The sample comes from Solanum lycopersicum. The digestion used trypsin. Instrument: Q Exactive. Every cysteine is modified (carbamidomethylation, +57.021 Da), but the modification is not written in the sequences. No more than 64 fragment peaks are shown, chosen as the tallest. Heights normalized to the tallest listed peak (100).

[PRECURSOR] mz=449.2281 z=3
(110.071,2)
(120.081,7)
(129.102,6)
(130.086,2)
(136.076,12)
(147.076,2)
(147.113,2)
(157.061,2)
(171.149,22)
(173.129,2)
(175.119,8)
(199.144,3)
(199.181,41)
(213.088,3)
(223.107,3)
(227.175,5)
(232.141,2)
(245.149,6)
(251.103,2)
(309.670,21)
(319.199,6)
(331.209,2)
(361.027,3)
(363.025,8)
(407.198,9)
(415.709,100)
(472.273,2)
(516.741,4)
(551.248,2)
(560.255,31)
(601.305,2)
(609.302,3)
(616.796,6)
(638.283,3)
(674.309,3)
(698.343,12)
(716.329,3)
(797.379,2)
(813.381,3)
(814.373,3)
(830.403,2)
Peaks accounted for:
* 175.119 = y1 +R
* 232.141 = y2 +G
* 245.149 = y4^2 +TR
* 309.670 = y5^2 +E
* 830.403 = y7 +PD
* 415.709 = y7^2
* 516.741 = y9^2 +SD
* 560.255 = y10^2 +S
* 616.796 = y11^2 +I
* 227.175 = b2 +LI
* 601.305 = y5-NH3
* 716.329 = y6-NH3
* 813.381 = y7-NH3
* 407.198 = y7-NH3^2
* 551.248 = y10-H2O^2
* 199.181 = a2
* 213.088 = int. DP
Putative peptide: LISSDPDETRGR (0.99)
Mods: none | Precursor error: -0.7 ppm | Explained intensity: 69% | Bonds covered: 8 of 11 | From protein: Uncharacterized protein (LOC101267377, A0A3Q7IYJ2) | Protein positions: 46-57 | Protein's organism: Solanum lycopersicum | Neutral mass: 1344.662 Da | Stretches of unproven order: S4-D5, P6-D7, T9-R10